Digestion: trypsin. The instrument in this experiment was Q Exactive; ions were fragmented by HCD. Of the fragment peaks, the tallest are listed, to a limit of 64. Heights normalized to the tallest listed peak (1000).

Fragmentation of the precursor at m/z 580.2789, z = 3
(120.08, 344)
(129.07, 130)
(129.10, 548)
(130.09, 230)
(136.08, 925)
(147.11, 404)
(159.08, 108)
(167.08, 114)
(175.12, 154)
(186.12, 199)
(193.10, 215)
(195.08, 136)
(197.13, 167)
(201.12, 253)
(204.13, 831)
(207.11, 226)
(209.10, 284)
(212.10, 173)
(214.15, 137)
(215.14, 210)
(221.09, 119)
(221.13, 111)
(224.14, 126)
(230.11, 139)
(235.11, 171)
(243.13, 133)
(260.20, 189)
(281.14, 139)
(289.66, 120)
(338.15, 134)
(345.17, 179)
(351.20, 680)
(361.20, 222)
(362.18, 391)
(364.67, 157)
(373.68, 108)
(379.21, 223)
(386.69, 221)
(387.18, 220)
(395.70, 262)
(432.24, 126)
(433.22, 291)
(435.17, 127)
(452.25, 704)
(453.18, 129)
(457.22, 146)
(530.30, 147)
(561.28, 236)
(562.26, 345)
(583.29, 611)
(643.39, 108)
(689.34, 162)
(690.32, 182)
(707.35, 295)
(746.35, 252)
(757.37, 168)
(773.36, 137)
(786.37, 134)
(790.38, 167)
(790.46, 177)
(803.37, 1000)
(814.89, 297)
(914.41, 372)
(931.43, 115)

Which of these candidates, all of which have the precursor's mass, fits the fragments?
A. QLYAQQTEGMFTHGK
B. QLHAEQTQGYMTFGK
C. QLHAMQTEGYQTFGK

B

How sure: secure
What each peak is:
m/z 803.37: y7
m/z 136.08: imm. Y
m/z 204.13: y2
m/z 452.25: y4
m/z 351.20: y3
m/z 583.29: y5
m/z 129.10: y1-H2O
m/z 147.11: y1
m/z 362.18: b3-NH3
m/z 914.41: y8-NH3
m/z 562.26: b5-NH3
m/z 120.08: imm. F
m/z 707.35: b6
m/z 433.22: b4-NH3
m/z 209.10: HA internal
m/z 395.70: b7-H2O^2
m/z 746.35: y6
m/z 561.28: b5-H2O
m/z 130.09: y1-NH3
m/z 379.21: b3
m/z 361.20: b3-H2O
m/z 193.10: GY-CO internal
m/z 186.12: y2-H2O
m/z 690.32: b6-NH3
m/z 345.17: b6-H2O^2
m/z 212.10: QT-H2O internal
m/z 790.38: b7-H2O
m/z 689.34: b6-H2O
m/z 364.67: y6-H2O^2
m/z 457.22: y8-H2O^2
m/z 281.14: b5-H2O^2
m/z 230.11: QT internal
m/z 214.15: a2
m/z 338.15: HAE internal
m/z 453.18: GYMT internal
m/z 432.24: b4-H2O
m/z 224.14: b2-H2O
m/z 221.09: GY internal
m/z 931.43: y8
m/z 373.68: y6^2